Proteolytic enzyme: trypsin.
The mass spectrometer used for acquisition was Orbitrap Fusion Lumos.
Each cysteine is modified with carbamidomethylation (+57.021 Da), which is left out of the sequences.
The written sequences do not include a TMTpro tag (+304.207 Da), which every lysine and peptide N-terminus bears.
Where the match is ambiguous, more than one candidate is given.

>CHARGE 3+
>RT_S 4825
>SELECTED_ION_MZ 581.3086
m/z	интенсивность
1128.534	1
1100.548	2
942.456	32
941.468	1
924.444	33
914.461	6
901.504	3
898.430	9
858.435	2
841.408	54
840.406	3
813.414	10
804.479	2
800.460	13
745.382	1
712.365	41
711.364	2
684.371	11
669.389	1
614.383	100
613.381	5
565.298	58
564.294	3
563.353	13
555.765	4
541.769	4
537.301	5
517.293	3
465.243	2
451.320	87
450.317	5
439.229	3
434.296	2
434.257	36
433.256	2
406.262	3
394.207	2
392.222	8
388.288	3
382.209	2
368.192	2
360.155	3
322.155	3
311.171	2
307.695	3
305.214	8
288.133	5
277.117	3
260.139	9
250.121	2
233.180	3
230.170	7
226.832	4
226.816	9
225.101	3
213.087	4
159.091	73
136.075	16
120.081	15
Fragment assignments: y1 at 451.320, y2 at 614.383, y2^2 at 307.695, y3 at 800.460, y4 at 901.504, b1 at 434.257, b2 at 565.298, b3 at 712.365, b4 at 841.408, b5 at 942.456, b6 at 1128.534, y1-NH3 at 434.296, y3-NH3^2 at 392.222, b5-H2O at 924.444, a1 at 406.262, a2 at 537.301, a3 at 684.371, a4 at 813.414, a5 at 914.461, int TW-CO at 260.139, int FE at 277.117, int TW at 288.133, immonium F at 120.081, immonium Y at 136.075, immonium W at 159.091, tag ion at 305.214
Peptide call: EMFETWYK - 99%
Mods: only the fixed ones
Formula: C70[13C]14H122N12[15N]4O21S
Mass error: -0.1 ppm
Matched intensity: 85%
Neutral mass: 1740.904 Da